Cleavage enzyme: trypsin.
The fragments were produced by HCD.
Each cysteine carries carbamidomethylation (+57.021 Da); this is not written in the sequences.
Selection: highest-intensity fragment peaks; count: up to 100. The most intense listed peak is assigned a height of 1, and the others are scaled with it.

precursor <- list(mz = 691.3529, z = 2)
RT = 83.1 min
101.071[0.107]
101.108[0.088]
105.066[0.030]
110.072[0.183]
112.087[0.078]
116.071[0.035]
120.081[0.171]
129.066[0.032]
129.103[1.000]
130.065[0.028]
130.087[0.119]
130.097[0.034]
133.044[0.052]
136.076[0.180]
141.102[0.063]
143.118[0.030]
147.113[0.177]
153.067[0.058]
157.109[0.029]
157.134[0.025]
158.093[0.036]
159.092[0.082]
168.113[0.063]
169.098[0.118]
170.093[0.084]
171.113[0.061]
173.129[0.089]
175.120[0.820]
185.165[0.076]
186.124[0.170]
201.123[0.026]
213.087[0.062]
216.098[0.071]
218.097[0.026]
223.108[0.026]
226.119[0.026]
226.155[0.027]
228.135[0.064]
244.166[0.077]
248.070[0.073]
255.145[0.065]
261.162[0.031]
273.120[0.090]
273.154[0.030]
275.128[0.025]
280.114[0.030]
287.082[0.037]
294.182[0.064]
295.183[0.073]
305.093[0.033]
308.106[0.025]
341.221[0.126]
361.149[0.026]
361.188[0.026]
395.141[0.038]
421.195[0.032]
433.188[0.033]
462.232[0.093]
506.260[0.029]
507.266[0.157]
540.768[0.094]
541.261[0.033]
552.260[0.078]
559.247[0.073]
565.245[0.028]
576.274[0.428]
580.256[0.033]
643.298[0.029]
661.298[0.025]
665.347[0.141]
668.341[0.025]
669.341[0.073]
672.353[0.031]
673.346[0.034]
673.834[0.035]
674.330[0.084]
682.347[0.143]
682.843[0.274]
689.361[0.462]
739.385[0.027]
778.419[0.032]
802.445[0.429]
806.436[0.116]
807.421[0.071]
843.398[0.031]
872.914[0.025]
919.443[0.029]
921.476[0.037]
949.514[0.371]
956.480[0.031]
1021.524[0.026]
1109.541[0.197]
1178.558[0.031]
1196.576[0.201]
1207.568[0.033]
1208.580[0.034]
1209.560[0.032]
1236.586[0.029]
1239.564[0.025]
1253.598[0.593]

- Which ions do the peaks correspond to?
  175.120 = y(1), 361.188 = y(3), 462.232 = y(4), 576.274 = y(5), 689.361 = y(6), 802.445 = y(7), 949.514 = y(8), 1109.541 = y(9), 1196.576 = y(10), 1253.598 = y(11), 186.124 = b(2), 273.154 = b(3), 433.188 = b(4), 580.256 = b(5), 1021.524 = b(9), 157.109 = y(1)-H2O, 158.093 = y(1)-NH3, 273.120 = y(2)-NH3, 559.247 = y(5)-NH3, 1178.558 = y(10)-H2O, 168.113 = b(2)-H2O, 169.098 = b(2)-NH3, 255.145 = b(3)-H2O, 101.108 = a(1), 552.260 = a(5), 682.347 = p-H2O²⁺, 682.843 = p-NH3²⁺, 216.098 = NT internal, 228.135 = IN internal, 248.070 = SC internal, 261.162 = FL internal, 280.114 = CF-CO internal, 287.082 = GSC-H2O internal, 305.093 = GSC internal, 308.106 = CF internal, 341.221 = LIN internal, 395.141 = SCF internal, 421.195 = CFL internal, 112.087 = immonium R-NH3, 120.081 = immonium F, 133.044 = immonium C(cam)

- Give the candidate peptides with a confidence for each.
  KGSCFLINTADR
Reliability: firm
Alternatives: none

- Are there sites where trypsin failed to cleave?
  The count is 1, after K1.

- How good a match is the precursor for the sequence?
  The theoretical value, m/z 691.3483, yields a relative error of +6.7 ppm.

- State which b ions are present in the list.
  b2, b3, b4, b5 and b9.